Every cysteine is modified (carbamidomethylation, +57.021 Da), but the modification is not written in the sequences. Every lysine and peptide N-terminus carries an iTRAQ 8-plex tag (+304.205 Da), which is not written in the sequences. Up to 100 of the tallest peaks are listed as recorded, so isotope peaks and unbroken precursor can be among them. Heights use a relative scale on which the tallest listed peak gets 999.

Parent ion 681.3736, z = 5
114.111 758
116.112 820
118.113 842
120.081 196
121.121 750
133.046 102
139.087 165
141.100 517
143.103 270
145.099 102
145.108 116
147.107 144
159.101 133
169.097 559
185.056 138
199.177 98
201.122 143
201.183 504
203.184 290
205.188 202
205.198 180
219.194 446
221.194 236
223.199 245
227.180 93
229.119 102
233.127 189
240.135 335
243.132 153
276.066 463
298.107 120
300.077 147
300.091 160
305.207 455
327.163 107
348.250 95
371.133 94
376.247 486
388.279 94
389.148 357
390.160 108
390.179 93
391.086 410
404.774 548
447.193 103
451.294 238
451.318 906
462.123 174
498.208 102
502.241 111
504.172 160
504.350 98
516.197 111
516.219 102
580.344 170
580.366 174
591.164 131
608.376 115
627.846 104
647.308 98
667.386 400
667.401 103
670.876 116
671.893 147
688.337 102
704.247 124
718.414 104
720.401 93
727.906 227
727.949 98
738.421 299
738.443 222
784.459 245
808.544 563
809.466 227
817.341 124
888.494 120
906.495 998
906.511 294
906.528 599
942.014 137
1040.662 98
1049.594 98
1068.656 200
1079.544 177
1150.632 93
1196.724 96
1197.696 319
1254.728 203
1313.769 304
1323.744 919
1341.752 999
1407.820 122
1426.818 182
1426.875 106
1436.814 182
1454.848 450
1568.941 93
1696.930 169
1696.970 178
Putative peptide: AKPYEGSILEADCDILIPAASEK, 0.99
Mods: only the fixed ones; Formula: C130[13C]21H248N35[15N]3O47S; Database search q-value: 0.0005; Protein: Glutamate dehydrogenase 1, mitochondrial (GLUD1, A0ABI7WMV6); Residues: 371-393; Precursor neutral mass: 3401.832 Da
Annotation: 114.111 -> reporter ion | 116.112 -> reporter ion | 118.113 -> reporter ion | 121.121 -> reporter ion | 240.135 -> internal PAA | 327.163 -> internal PAAS | 348.250 -> a1 | 376.247 -> b1 | 389.148 -> internal CDI | 390.160 -> internal PYE | 391.086 -> internal DCD | 404.774 -> b2 2+ | 451.318 -> y1 | 462.123 -> internal ADCD | 504.172 -> internal DCDI | 580.366 -> y2 | 667.386 -> y3 | 671.893 -> y10-H2O 2+ | 720.401 -> y4-H2O | 738.421 -> y4 | 784.459 -> b9 2+ | 808.544 -> b2 | 809.466 -> y5 | 888.494 -> y6-H2O | 906.528 -> y6 | 942.014 -> b12 2+ | 1040.662 -> a4 | 1068.656 -> b4 | 1079.544 -> b14 2+ | 1197.696 -> b5 | 1254.728 -> b6 | 1323.744 -> b7-H2O | 1341.752 -> b7 | 1436.814 -> b8-H2O | 1454.848 -> b8 | 1696.970 -> b10

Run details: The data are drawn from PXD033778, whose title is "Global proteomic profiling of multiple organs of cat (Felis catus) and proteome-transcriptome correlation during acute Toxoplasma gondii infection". Taxonomy: Felis catus. Experimental condition: time: 7 days post-infection. The protease here was trypsin. What were the spectra measured on? TripleTOF 5600.